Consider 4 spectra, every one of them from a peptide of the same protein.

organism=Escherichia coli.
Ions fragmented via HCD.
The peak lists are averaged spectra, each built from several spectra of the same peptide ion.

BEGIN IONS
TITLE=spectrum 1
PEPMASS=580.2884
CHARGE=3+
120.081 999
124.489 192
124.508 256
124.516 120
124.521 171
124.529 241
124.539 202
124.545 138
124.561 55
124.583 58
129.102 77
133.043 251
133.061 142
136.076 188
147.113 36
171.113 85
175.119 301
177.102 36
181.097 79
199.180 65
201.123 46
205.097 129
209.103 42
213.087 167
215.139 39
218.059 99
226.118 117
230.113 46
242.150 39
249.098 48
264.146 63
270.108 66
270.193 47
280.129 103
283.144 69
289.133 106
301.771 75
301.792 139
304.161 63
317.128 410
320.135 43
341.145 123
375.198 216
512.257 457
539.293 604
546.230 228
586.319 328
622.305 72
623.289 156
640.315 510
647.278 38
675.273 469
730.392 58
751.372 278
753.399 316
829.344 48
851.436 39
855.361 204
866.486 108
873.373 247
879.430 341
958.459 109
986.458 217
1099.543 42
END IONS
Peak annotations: 136.076 imm(Y), 175.119 y1, 304.161 y2, 375.198 y3, 512.257 y4, 546.230 b4, 622.305 y5-H2O, 623.289 y5-NH3, 640.315 y5, 647.278 a5, 675.273 b5, 753.399 y6, 855.361 b7-H2O, 866.486 y7, 873.373 b7, 958.459 a8, 986.458 b8, 1099.543 b9
Proposed peptide: Q(pyro)RYDEPTLIQHAER, 0.99

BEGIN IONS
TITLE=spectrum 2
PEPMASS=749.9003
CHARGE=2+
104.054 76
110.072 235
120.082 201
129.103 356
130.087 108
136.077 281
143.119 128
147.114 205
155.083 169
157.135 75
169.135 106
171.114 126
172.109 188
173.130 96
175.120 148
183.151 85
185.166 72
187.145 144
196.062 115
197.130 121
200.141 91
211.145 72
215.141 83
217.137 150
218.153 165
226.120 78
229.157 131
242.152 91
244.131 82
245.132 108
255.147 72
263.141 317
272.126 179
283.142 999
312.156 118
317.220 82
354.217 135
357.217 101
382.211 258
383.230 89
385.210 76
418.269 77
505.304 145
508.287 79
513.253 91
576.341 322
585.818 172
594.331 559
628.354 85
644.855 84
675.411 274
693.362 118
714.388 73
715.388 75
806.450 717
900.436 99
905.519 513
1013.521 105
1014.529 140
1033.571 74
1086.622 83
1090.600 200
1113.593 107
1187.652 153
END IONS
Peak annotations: 104.054 imm(M), 129.103 y1-H2O, 130.087 y1-NH3, 147.114 y1, 200.141 y2-H2O, 218.153 y2, 283.142 internal PGQ, 312.156 b3, 317.220 y3, 382.211 internal PGQV, 418.269 y4, 505.304 y5, 508.287 y10-H2O++, 513.253 internal PGQVM, 576.341 y6, 585.818 y12-NH3++, 594.331 y12++, 644.855 y13++, 675.411 y7, 693.362 b7, 806.450 y8, 905.519 y9, 1033.571 y10, 1090.600 y11, 1187.652 y12
Proposed peptide: Q(pyro)VTPGQVMVASTVAK, 0.99

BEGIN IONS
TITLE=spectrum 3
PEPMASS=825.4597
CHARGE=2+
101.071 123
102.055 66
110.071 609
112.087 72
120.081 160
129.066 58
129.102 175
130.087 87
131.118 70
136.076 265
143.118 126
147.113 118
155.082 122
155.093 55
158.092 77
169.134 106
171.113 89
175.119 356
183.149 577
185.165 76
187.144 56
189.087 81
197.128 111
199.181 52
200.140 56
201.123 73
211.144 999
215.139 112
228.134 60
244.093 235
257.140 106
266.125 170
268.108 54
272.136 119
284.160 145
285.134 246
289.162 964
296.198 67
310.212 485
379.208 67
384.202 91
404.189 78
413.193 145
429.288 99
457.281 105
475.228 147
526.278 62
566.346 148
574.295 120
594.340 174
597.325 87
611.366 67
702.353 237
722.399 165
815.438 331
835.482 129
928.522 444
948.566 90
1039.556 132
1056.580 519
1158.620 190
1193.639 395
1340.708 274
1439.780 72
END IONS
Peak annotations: 101.071 imm(Q), 110.071 imm(H), 112.087 imm(R-NH3), 120.081 imm(F), 143.118 internal VA-CO, 158.092 y1-NH3, 171.113 internal VA, 175.119 y1, 183.149 a2, 200.140 internal QV-CO, 211.144 b2, 228.134 internal QV, 257.140 internal FH-CO, 266.125 internal HQ, 272.136 y2-NH3, 285.134 internal FH, 289.162 y2, 310.212 b3, 379.208 internal HQL, 384.202 internal VFH, 404.189 y3, 413.193 internal FHQ, 429.288 a4, 457.281 b4, 475.228 y4, 526.278 internal FHQL, 566.346 a5, 574.295 y5, 594.340 b5, 597.325 y10++, 702.353 y6, 722.399 b6, 815.438 y7, 835.482 b7, 928.522 y8, 948.566 b8, 1039.556 y9-NH3, 1056.580 y9, 1193.639 y10, 1340.708 y11, 1439.780 y12
Proposed peptide: PLVFHQLIQVADNR, 0.99

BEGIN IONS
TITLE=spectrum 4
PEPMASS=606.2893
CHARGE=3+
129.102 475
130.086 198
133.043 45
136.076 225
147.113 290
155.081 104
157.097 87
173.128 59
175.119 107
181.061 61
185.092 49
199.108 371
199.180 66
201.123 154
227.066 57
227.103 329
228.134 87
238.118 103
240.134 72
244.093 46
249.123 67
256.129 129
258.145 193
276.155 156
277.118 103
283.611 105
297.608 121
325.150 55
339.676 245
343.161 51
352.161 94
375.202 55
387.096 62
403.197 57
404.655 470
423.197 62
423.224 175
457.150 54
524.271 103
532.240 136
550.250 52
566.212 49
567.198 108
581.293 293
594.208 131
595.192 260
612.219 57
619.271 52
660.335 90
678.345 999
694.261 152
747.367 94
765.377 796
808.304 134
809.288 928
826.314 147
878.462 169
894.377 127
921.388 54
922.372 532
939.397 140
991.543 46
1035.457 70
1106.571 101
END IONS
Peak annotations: 129.102 y1-H2O, 130.086 y1-NH3, 133.043 imm(C(cam)), 147.113 y1, 155.081 internal PG, 157.097 internal SP-CO, 173.128 internal IS-CO, 185.092 internal SP, 201.123 internal IS, 227.066 b2-NH3, 238.118 internal PGT-H2O, 244.093 b2, 249.123 internal TF, 256.129 internal PGT, 258.145 y2-H2O, 276.155 y2, 277.118 internal FE, 297.608 b5-H2O++, 339.676 y6++, 343.161 internal SPGT, 352.161 internal HVD, 387.096 b3-NH3, 403.197 internal PGTF, 404.655 b7-H2O++, 423.197 internal AHVD, 423.224 y3, 457.150 b4-H2O, 524.271 y4, 532.240 internal PGTFE, 581.293 y5, 594.208 b5-H2O, 595.192 b5-NH3, 612.219 b5, 660.335 y6-H2O, 678.345 y6, 694.261 b6-NH3, 747.367 y7-H2O, 765.377 y7, 808.304 b7-H2O, 809.288 b7-NH3, 826.314 b7, 878.462 y8, 921.388 b8-H2O, 922.372 b8-NH3, 939.397 b8, 991.543 y9, 1035.457 b9-NH3, 1106.571 y10
Proposed peptide: QDC(cam)AHVDIISPGTFEK, 0.99

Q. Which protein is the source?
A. Enterobactin synthase component F (entF, P11454).

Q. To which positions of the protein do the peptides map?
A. PLVFHQLIQVADNR (116-129), QRYDEPTLIQHAER (399-412), QVTPGQVMVASTVAK (1023-1037), QDCAHVDIISPGTFEK (1267-1282).

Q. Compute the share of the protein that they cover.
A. Coverage by residue: 59 of 1293 (5%).